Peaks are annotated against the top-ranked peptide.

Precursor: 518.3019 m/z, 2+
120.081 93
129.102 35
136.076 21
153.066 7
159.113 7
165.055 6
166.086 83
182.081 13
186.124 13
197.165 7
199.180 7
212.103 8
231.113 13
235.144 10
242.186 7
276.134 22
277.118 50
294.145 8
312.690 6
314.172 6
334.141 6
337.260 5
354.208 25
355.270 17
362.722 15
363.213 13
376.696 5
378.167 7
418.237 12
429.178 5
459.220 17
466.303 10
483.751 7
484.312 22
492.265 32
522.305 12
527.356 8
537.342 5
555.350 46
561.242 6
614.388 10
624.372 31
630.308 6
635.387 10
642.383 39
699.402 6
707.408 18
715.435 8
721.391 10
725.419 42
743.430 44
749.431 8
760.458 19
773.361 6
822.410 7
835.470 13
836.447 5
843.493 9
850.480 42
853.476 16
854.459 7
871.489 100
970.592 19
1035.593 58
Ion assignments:
ion	m/z
y1	166.086
y4	522.305
y5	635.387
y6	749.431
y7	850.480
b2	186.124
parent	1035.593
imm. F	120.081
Suggested sequence: GKTNLLSRF
Conf.: secure
Formula: C46H78N14O13
Calculated monoisotopic mass: 1034.5873 Da
Precursor error: +1.9 ppm
Organism: Homo sapiens
Stretches of unproven order: G1-K2, L6-R8
Apparently also in the isolation window: KLLEASTQF, 2+, precursor 518.79. Ions: b2 242.186, y2 294.145, b3 355.270, b4 484.312, b5 555.350, b6 642.383, b7 743.430, b8 871.489

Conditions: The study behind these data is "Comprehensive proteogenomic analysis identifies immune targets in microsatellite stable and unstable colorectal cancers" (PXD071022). The specimen is from Homo sapiens. Experimental condition: material: primary tumor tissue (colon); clinical group: colorectal adenocarcinoma; extract: HLA class I peptides (W6/32 immunoprecipitation). Which protease was used? None; the peptides were measured undigested. The measurements were made on Orbitrap Ascend.